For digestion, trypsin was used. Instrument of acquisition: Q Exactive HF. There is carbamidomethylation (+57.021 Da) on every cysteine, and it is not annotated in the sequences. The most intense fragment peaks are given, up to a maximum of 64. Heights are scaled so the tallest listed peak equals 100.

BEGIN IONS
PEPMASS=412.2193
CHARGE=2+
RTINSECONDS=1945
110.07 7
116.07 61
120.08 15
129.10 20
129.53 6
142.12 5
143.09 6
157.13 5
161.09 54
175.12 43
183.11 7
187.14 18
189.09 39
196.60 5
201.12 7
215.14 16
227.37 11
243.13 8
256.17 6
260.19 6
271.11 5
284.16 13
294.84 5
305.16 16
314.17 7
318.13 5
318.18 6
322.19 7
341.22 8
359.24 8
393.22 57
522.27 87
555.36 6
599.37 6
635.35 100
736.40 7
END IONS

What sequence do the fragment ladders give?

The precursor appears at m/z 412.2193 with charge 2+; its neutral mass is 822.424 Da.

y-ion series, C-terminus onward, starting at 19.018 (water plus a proton):
y1 175.12: +156.10 = R
y2 322.19: +147.07 = F
y3 393.22: +71.03 = A
y4 522.27: +129.05 = E
y5 635.35: +113.08 = L/I
y6 736.40: +101.05 = T
Gap between the last y ion and the whole peptide (MH+): 87.03 = S

The matched peptide reads STLEAFR and has a calculated mass of 822.424 Da. The masses do not tell L from I, so that choice is not read from the ladders.

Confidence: almost certain
Peak annotations: Imm-F (120.08), a2 (161.09), y1 (175.12), int TL-28 (187.14), b2 (189.09), int TL (215.14), int LE (243.13), b3-18 (284.16), y2-17 (305.16), int LEA (314.17), y5(2+) (318.18), y2 (322.19), y3 (393.22), y4 (522.27), y5 (635.35), y6 (736.40)